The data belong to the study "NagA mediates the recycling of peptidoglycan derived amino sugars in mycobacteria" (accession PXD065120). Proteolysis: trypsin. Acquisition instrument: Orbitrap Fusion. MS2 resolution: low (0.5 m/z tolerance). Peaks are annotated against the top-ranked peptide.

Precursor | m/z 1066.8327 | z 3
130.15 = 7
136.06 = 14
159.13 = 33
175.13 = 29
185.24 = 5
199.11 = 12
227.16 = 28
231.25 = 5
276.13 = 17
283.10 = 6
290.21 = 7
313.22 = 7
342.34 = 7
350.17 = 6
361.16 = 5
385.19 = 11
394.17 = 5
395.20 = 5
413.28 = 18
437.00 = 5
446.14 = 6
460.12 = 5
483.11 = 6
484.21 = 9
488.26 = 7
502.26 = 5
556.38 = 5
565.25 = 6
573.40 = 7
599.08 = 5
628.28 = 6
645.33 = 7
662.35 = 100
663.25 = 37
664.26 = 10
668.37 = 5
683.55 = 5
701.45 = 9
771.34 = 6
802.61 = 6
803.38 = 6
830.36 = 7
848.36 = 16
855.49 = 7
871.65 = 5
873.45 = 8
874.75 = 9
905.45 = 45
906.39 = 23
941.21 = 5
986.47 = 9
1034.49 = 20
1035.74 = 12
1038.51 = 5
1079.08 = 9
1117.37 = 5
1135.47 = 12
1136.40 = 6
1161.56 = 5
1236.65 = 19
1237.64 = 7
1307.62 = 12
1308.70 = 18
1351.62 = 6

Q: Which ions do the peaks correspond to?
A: y1 = 175.13; y2 = 290.21; y3 = 361.16; y5 = 565.25; y6 = 662.35; y7 = 848.36; y8 = 905.45; y9 = 1034.49; y10 = 1135.47; y11 = 1236.65; y12 = 1307.62; b2 = 227.16; b4 = 502.26; b5 = 573.40; b6 = 701.45; b8 = 873.45; b9 = 986.47; y6-NH3 = 645.33; y7-H2O = 830.36; b4-H2O = 484.21; b5-NH3 = 556.38; b8-H2O = 855.49; b24-H2O++ = 1308.70; a2 = 199.11; immonium Y = 136.06; immonium W = 159.13; y6 isotope = 663.25; y8 isotope = 906.39; y10 isotope = 1136.40; y11 isotope = 1237.64

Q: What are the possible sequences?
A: LLM[Oxidation]QAQTALGSYADPEWATTEGWPGFADR
Probability correct: 99%